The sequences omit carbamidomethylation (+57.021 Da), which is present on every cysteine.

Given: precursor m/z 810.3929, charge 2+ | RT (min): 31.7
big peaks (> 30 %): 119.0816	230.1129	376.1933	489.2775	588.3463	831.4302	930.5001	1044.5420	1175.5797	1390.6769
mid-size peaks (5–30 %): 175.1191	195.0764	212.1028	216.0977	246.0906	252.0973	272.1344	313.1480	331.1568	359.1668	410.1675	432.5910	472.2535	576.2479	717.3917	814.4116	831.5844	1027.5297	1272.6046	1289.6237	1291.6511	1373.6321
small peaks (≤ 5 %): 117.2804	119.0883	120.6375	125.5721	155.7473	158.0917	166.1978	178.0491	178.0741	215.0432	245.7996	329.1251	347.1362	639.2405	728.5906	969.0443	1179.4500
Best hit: TQTNMNVNEVISNR
Estimated confidence: very strong
Alternatives: none
Formula: C64H110N22O25S
Precursor error: -1.3 ppm
Matched intensity: 81%
Bonds covered: 11 of 13
Protein match: Fumarate hydratase, mitochondrial (FH, P07954)
Position in protein: 147-160
Organism: Homo sapiens
Neutral mass: 1618.771 Da
Order not fixed by the main ion series: T1-Q2, S12-N13
Explained peaks: {"y1-NH3": 158.0917, "y1": 175.1191, "b2-H2O": 212.1028, "int. TN": 216.0977, "b2": 230.1129, "int. NM": 246.0906, "y2-NH3": 272.1344, "b3-H2O": 313.1480, "int. TNM-H2O": 329.1251, "b3": 331.1568, "int. TNM": 347.1362, "y3-NH3": 359.1668, "y3": 376.1933, "y4-NH3": 472.2535, "y4": 489.2775, "b5": 576.2479, "y5": 588.3463, "y6": 717.3917, "y7-NH3": 814.4116, "y7": 831.4302, "y8": 930.5001, "y9": 1044.5420, "y10": 1175.5797, "y11-NH3": 1272.6046, "y11": 1289.6237, "y12": 1390.6769}

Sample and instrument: Source species: Homo sapiens. Fragmented by HCD.